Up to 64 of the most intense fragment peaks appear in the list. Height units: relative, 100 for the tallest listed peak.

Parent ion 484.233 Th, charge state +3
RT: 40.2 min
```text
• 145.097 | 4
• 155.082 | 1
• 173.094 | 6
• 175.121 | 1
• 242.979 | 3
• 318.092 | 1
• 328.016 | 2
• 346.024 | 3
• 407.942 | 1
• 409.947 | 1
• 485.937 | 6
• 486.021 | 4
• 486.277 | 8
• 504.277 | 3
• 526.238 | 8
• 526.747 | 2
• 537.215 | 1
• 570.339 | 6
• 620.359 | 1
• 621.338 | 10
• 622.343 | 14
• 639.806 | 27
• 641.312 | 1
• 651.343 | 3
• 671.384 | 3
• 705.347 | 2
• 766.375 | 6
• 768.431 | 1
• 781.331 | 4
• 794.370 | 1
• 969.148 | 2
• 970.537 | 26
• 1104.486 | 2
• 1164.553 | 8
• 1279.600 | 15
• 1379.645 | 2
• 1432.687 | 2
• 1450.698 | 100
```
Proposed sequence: ATNLNRPFC[Carbamidomethyl]SDR
Match confidence: 0.99
Modifications: carbamidomethylation on C9
Monoisotopic mass: 1449.6783 Da
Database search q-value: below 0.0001
Protein's organism: Pseudomonas fluorescens
Neutral mass: 1449.677 Da
Stretches of unproven order: N5-R6, P7-F8, C9-D11
Labelled peaks: 145.097 (a2), 155.082 (b2-H2O), 173.094 (b2), 175.121 (y1), 526.238 (y8^2), 537.215 (y4), 639.806 (y10^2), 781.331 (y6), 1164.553 (y9), 1379.645 (y11), 1450.698 (parent)

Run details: The sample was taken from Pseudomonas fluorescens. Sample details: material: cells; medium: BHI broth; time: 24 h growth; extract: whole-cell lysate, tryptic digest. Digested with trypsin. The instrument in this experiment was TripleTOF 6600.